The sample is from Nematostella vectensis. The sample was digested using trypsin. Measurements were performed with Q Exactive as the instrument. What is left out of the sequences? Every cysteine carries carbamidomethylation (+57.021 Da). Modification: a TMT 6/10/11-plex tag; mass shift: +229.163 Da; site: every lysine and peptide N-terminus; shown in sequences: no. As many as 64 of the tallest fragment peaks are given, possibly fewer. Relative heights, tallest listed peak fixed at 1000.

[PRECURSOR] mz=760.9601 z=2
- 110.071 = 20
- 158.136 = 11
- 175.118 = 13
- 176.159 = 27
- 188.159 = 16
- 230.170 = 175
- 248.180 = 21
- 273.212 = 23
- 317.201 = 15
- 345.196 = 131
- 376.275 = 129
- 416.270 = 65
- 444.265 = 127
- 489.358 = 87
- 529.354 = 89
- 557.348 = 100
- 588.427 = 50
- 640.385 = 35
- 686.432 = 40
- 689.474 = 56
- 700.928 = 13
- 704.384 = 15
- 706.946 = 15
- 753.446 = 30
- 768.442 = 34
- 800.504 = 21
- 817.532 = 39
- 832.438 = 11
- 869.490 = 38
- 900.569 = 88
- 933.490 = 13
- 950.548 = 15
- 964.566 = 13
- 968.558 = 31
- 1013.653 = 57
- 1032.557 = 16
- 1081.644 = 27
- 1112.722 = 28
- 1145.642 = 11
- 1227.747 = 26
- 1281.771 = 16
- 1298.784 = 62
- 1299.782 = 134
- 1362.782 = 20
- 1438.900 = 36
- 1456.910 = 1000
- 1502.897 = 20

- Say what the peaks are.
  230.17  whole tag
317.20  a1
345.20  b1
376.28  y1
416.27  a2
444.27  b2
489.36  y2
529.35  a3
557.35  b3
588.43  y3
640.39  b4-64
689.47  y4
704.38  b4
768.44  b5-64
800.50  y5-17
817.53  y5
832.44  b5
869.49  b6-64
900.57  y6-64
933.49  b6
964.57  y6
968.56  b7-64
1013.65  y7-64
1032.56  b7
1081.64  b8-64
1112.72  y8-64
1145.64  b8

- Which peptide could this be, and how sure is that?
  {"DVIM[Oxidation]QTVLK": "99%"}

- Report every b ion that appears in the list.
  b1, b2, b3, b4, b5, b6, b7 and b8.

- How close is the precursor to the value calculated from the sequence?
  Against the calculated m/z of 760.9597, the error is +0.5 ppm.